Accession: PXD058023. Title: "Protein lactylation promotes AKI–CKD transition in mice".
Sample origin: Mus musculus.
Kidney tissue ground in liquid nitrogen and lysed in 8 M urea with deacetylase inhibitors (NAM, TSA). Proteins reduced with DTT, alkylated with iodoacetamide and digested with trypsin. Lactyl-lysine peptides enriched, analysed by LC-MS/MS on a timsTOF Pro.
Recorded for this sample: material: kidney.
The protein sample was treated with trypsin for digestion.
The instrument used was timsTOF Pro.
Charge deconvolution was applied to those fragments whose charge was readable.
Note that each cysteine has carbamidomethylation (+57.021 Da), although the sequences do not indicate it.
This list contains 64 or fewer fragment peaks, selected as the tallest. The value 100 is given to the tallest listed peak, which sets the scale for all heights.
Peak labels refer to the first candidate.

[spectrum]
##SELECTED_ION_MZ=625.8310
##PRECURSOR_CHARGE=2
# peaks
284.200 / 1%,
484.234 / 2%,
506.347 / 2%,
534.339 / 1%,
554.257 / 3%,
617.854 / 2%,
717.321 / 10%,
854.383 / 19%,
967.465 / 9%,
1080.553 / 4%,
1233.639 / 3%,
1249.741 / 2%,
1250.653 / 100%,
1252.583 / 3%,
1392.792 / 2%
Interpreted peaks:
- 554.257: y4
- 717.321: y5
- 854.383: y6
- 967.465: y7
- 484.234: y7^2
- 1080.553: y8
- 284.200: b3
- 534.339: b5
- 506.347: a5
- 1250.653: prec
Top candidate: GLILHYYSER (confidence 99%)
Modifications: none; Calculated monoisotopic mass: 1249.6455 Da; Precursor mass error: +1.5 ppm; Intensity explained: 93%; Bonds covered: 5 of 9; Order taken from the database: G1-L2, Y7-R10